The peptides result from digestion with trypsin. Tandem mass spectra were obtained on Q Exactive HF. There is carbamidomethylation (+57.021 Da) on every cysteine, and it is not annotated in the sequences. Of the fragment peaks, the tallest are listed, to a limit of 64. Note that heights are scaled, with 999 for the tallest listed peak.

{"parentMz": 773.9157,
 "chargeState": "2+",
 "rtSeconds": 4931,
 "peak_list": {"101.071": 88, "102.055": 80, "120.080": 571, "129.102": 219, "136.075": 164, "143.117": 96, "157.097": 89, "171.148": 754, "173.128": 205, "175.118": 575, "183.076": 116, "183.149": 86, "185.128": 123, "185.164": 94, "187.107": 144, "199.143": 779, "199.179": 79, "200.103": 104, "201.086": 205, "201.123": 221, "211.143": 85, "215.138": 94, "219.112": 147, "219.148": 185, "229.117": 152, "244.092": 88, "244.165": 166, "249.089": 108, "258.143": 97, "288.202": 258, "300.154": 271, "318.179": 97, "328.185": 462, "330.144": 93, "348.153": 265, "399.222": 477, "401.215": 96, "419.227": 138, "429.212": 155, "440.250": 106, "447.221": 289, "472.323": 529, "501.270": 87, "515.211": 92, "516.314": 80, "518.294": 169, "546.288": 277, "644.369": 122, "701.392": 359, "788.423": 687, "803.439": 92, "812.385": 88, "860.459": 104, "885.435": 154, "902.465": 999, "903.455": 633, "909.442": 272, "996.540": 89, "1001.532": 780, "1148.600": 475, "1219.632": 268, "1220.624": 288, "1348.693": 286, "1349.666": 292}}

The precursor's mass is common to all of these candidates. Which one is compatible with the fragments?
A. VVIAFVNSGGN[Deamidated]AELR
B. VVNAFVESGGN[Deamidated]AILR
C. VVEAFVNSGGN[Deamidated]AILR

Option C: VVEAFVNSGGN[Deamidated]AILR.

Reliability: almost certain
Fragment assignments:
ion	m/z
y9	902.465
y10	1001.532
b2	199.143
a2	171.148
y8	788.423
b9	903.455
y1	175.118
imm(F)	120.080
y4	472.323
b4	399.222
y11	1148.600
b3	328.185
y7	701.392
int VEAF	447.221
b5	546.288
int VEA	300.154
y12	1219.632
int EAF	348.153
y2	288.202
int VE-CO	201.123
int EA	201.086
a5	518.294
b9-H2O	885.435
int VE	229.117
int AF	219.112
int AI	185.128
y6	644.369
int EA-H2O	183.076
int AFV	318.179
int EAF-H2O	330.144
int GN[Deamidated]A	244.092
y10++	501.270
imm(E)	102.055